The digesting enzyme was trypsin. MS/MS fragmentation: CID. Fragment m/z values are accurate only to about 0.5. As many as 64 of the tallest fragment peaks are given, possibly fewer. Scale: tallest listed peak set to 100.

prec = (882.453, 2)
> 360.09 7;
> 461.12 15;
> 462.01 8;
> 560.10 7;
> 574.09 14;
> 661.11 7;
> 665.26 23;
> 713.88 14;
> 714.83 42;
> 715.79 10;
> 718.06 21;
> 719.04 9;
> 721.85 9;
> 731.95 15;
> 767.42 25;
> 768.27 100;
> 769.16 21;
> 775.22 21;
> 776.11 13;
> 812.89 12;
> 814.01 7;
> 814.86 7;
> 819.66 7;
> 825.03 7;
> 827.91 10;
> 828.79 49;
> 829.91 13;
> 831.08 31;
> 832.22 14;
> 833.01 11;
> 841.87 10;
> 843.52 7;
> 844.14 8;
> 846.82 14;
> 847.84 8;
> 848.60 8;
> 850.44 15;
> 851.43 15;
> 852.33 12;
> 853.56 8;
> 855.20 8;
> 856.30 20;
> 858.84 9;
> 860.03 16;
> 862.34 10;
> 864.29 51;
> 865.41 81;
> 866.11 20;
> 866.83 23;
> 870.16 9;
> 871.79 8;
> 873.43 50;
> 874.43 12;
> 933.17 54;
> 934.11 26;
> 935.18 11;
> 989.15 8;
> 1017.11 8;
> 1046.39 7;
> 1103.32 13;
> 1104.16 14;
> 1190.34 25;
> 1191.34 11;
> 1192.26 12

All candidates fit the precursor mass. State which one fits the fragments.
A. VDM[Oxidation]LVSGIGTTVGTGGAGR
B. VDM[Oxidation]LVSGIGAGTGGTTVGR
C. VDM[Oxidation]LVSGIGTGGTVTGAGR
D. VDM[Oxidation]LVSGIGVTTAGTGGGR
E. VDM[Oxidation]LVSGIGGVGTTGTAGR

(C)
b and y ions with a match: 12 for A, 10 for B, 14 for C, 10 for D and 12 for E.

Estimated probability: 0.99
Assignments: y11 933.17 | precursor-H2O²⁺ 873.43 | b8 831.08 | y11 M+1 934.11 | y14 1190.34 | b7 or y8 718.06 | y9 775.22 | y5 461.12 | b8 M+1 832.22 | b5 574.09 | y13 or b12 1103.32 | y9 M+1 776.11 | y14 M+1 1191.34 | b9-H2O 870.16 | b10 989.15 | y4 360.09 | y6 560.10